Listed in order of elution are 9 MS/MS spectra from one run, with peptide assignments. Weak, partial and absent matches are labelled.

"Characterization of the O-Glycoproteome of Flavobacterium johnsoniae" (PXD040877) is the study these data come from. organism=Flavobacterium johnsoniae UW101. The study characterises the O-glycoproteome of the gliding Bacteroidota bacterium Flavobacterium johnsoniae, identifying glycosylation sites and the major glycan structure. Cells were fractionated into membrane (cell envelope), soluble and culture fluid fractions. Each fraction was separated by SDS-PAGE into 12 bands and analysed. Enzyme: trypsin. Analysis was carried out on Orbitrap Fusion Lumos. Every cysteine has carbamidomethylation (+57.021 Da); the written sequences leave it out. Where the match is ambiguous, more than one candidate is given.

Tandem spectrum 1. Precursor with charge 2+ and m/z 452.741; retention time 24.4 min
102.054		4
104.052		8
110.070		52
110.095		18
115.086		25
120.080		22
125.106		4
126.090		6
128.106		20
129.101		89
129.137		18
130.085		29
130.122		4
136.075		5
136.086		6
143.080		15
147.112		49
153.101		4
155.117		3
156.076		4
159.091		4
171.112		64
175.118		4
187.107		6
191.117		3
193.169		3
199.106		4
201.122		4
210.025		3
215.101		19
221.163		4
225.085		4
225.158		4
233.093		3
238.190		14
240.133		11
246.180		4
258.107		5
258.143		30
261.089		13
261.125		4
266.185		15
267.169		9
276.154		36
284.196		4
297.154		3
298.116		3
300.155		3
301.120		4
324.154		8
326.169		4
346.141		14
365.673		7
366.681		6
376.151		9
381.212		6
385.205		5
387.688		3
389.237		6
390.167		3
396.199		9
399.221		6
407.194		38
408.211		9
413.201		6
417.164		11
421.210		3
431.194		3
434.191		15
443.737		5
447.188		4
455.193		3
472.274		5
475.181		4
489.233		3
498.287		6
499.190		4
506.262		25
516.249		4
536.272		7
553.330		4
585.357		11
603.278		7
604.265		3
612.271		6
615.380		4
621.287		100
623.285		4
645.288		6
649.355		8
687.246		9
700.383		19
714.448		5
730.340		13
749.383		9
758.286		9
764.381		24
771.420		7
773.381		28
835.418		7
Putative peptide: (+42.01)-LKDVMEK
Conf.: strong
Explained intensity: 44%
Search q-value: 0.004
Explained peaks:
mz,ion
621.287,y5
129.101,y1-H2O
147.112,y1
407.194,y3
276.154,y2
258.143,y2-H2O
130.085,y1-NH3
506.262,y4
128.106,a1
266.185,b2-H2O
346.141,int. DVM
749.383,y6
267.169,b2-NH3
104.052,imm. M
603.278,y5-H2O
399.221,b3
366.681,y6-NH3^2
381.212,b3-H2O
498.287,b4
443.737,parent-H2O^2
102.054,imm. E
284.196,b2
475.181,int. DVME
604.265,y5-NH3
390.167,y3-NH3
489.233,y4-NH3

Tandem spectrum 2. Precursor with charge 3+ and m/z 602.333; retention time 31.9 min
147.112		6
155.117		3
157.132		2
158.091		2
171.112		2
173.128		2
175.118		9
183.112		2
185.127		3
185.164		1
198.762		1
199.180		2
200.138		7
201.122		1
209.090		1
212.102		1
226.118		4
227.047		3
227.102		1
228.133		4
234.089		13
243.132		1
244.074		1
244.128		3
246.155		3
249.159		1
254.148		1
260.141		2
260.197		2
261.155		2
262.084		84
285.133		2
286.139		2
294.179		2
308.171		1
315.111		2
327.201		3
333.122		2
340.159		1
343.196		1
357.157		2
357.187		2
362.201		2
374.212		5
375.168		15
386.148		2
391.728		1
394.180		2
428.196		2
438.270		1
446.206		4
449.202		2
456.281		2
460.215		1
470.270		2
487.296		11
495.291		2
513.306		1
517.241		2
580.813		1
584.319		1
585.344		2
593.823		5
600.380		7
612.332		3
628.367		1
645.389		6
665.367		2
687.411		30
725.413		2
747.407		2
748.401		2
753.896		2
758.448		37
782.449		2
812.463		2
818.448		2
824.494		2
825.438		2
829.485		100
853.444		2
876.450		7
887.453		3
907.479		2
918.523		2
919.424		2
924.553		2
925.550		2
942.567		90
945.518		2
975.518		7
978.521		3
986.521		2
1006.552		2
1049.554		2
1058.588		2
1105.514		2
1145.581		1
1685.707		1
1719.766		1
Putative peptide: GLKN(+0.98)GIYLYHGILTNK
Conf.: weak
Explained peaks:
mz,ion
147.112,y1
645.389,y6
244.128,y2-NH3
782.449,y7
945.518,y8
362.201,y3
171.112,b2
1058.588,y9
747.407,b7
753.896,y13^2
261.155,y2
628.367,y6-NH3
580.813,b10^2
391.728,y7^2

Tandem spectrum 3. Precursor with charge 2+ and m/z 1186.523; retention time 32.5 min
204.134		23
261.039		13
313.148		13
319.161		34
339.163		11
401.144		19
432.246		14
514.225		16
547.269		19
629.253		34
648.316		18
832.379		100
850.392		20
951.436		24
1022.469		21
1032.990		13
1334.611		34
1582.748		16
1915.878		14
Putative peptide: VSTDYDGVSNPNTATW(+15.99)TDIDGK
Conf.: weak
Explained peaks:
mz,ion
832.379,y7-H2O
1334.611,y12
319.161,y3
951.436,y8
204.134,y2
1022.469,y9
850.392,y7
547.269,y5
648.316,y6
432.246,y4
313.148,int. PNT

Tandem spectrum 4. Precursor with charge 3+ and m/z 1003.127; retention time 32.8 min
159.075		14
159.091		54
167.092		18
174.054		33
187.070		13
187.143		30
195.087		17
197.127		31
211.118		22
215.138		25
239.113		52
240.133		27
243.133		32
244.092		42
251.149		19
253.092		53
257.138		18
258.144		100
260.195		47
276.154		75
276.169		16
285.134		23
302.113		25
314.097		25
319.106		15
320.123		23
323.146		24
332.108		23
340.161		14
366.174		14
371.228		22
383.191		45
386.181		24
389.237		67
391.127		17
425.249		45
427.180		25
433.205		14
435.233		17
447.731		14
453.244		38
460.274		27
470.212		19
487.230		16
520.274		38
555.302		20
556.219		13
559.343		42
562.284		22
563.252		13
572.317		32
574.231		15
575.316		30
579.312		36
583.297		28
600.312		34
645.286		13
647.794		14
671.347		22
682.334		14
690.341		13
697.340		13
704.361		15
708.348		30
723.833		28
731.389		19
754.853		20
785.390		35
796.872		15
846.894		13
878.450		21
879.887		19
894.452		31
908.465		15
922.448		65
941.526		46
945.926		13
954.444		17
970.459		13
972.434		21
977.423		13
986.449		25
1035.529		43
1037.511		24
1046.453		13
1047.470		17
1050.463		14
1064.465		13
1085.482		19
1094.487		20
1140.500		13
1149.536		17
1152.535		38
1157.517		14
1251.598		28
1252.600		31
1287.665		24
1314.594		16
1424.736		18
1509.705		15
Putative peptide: ITTHFANHLKDDDTM(+15.99)VDESIEW(+3.99)IEK
Conf.: strong
Explained intensity: 48%
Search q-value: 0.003
Explained peaks:
mz,ion
258.144,y2-H2O
276.154,y2
389.237,y3
922.448,b8
159.091,imm. W
425.249,a4
1035.529,b9
453.244,b4
1152.535,y9
579.312,y4
785.390,b7
600.312,b5
572.317,a5
894.452,a8
1252.600,y10+i
197.127,b2-H2O
708.348,y5
187.143,a2
1251.598,y10
314.097,int. DDT-H2O
215.138,b2
323.146,int. ANH
386.181,int. THF
1037.511,y8
332.108,int. DDT
562.284,y4-NH3
371.228,y3-H2O
671.347,b6
754.853,b13^2
470.212,int. HFAN
435.233,b4-H2O
487.230,int. TTHF
908.465,y7
796.872,b14-NH3^2
433.205,int. IEW(+3.99)
340.161,int. TTH
1050.463,b18^2
690.341,y5-H2O
697.340,b12^2
977.423,b17-NH3^2

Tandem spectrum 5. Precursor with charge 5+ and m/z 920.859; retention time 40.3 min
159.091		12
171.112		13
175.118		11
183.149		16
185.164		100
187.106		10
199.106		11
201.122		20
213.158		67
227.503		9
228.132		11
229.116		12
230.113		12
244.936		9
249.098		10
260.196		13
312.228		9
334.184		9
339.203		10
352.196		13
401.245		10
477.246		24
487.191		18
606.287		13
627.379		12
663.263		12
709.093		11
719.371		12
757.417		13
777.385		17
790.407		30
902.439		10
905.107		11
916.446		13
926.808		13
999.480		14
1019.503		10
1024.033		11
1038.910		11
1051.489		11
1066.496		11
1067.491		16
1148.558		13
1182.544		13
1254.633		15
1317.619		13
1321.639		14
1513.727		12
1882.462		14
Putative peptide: VIVEPTSVEETIAILNNVKDKYEDHHNVTYTQEAIEACVK picked at isotope +1
Conf.: weak
Explained peaks:
mz,ion
185.164,a2
213.158,b2
790.407,y7
477.246,y4
1148.558,y10
606.287,y5
719.371,y6
312.228,b3

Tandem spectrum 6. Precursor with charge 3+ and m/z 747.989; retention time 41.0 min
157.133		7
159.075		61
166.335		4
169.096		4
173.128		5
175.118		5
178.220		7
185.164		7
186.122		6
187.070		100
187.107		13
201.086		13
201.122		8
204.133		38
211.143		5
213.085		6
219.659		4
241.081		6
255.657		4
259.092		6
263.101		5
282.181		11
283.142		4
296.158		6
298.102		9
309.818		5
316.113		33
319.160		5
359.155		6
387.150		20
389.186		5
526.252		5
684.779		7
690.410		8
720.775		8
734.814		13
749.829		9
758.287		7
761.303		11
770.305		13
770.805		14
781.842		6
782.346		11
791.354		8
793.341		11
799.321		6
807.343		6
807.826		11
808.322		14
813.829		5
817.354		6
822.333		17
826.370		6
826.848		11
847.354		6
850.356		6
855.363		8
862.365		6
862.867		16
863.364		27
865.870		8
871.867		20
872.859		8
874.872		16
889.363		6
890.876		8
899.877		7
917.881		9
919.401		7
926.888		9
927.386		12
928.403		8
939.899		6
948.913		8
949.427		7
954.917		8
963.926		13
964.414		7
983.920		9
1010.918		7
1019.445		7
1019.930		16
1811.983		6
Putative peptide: GEEAIVSILGTGSNCSYFDGK, carrying a calcium ion in place of two protons (+37.947 Da) at an undetermined site
Conf.: weak
Explained peaks:
mz,ion
187.070,b2
159.075,a2
204.133,y2
316.113,b3
863.364,y16-H2O^2+i
871.867,y16^2
387.150,b4
822.333,y15^2
862.867,y16-H2O^2
1019.930,y19-NH3^2
770.805,y14-NH3^2+i
187.107,y2-NH3
201.086,int. EA
770.305,y14-NH3^2
963.926,y18^2
298.102,b3-H2O
928.403,y17^2
954.917,y18-H2O^2
201.122,int. SI
919.401,y17-H2O^2
1019.445,y19-H2O^2
186.122,y2-H2O
359.155,a4
241.081,int. EE-H2O
259.092,int. EE
173.128,int. SI-CO

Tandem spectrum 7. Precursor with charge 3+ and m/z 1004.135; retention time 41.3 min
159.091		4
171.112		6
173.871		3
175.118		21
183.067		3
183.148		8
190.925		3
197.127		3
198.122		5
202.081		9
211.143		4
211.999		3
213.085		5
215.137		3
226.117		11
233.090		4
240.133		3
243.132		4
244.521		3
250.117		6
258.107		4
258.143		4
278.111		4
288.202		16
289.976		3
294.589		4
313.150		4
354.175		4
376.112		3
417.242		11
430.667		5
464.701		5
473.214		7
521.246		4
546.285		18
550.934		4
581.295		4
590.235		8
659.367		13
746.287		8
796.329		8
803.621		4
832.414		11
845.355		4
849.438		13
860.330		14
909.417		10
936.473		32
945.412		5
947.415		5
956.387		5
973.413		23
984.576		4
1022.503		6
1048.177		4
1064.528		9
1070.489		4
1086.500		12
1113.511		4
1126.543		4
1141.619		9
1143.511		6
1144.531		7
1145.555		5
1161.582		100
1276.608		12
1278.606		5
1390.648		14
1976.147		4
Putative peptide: AFDM(+15.99)HQNLIGLSNYNDPQSW(+3.99)LEEIR
Conf.: strong
Runners-up: AFDMH(+15.99)QNLIGLSNYNDPQSW(+3.99)LEEIR, very weak
The site of the modification is ambiguous.
Explained intensity: 76%
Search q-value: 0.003
Explained peaks, taking the likeliest candidate:
mz,ion
1161.582,y9
936.473,y7
973.413,b8
175.118,y1
546.285,y4
288.202,y2
860.330,b7
1390.648,y11
659.367,y5
849.438,y6
1276.608,y10
1086.500,b9
417.242,y3
832.414,y6-NH3
226.117,int. PQ
909.417,b8-CH4SO
1064.528,y8
202.081,int. SN
746.287,b6
796.329,b7-CH4SO
1022.503,b9-CH4SO
1143.511,b10
171.112,int. IG
250.117,int. NY-CO
945.412,a8
198.122,int. PQ-CO
430.667,b7^2
956.387,b8-NH3
213.085,int. DP
258.143,int. GLS
278.111,int. NY
243.132,int. LE
581.295,y9^2
313.150,int. PQS
159.091,imm. W
215.137,int. LE-CO
240.133,int. GLS-H2O

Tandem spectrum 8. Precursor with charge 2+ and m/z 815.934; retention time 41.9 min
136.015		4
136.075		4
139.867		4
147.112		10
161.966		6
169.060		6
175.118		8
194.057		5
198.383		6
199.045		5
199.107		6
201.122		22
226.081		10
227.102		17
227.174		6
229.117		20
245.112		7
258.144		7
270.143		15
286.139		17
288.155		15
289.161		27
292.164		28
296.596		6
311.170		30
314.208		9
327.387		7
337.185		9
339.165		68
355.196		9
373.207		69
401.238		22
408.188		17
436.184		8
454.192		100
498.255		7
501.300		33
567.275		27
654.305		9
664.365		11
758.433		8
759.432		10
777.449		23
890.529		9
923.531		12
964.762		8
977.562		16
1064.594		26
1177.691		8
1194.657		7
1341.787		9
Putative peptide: AN(-17.03)GLDLSSILYKPEK
Conf.: moderate
Explained peaks:
mz,ion
454.192,b5
373.207,y3
339.165,b4
501.300,y4
311.170,a4
292.164,int. YK
567.275,b6
1064.594,y9
777.449,y6
401.238,int. LSSI
201.122,int. LS
229.117,int. LD
227.102,int. PE
286.139,int. GLD
977.562,y8
288.155,int. LSS
270.143,int. LSS-H2O
664.365,y5
147.112,y1
226.081,b3
759.432,y6-H2O
890.529,y7
355.196,y3-H2O
314.208,int. SIL
654.305,b7
436.184,b5-H2O
258.144,y2-H2O
169.060,b2
199.107,int. PE-CO
227.174,int. IL
136.075,imm. Y

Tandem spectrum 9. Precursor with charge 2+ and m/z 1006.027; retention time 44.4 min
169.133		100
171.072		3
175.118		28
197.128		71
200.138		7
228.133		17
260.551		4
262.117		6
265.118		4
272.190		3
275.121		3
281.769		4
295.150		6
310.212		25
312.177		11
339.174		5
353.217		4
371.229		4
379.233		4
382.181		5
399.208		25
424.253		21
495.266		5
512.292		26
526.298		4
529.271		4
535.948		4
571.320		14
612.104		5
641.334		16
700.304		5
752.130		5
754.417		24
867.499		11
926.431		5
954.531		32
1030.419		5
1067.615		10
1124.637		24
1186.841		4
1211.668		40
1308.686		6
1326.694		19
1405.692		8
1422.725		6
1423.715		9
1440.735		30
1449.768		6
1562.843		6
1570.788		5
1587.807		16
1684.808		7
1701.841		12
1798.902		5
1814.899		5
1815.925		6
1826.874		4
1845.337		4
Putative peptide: (+26.02)-AVLNFNDSGLSILEISHR
Conf.: strong
Explained intensity: 85%
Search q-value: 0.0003
Explained peaks:
mz,ion
169.133,a2
197.128,b2
1211.668,y11
954.531,y8
1440.735,y13
175.118,y1
512.292,y4
310.212,b3
399.208,y3
754.417,y6
1124.637,y10
424.253,b4
1326.694,y12
228.133,int. LN
1587.807,y14
641.334,y5
571.320,b5
1701.841,y15
312.177,y2
867.499,y7
1067.615,y9
1423.715,y13-NH3
1684.808,y15-NH3
200.138,int. LN-CO
262.117,int. NF
1422.725,y13-H2O
1308.686,y12-H2O
295.150,y2-NH3
495.266,y4-NH3
1570.788,y14-NH3
382.181,y3-NH3
926.431,b9-H2O
371.229,int. GLSI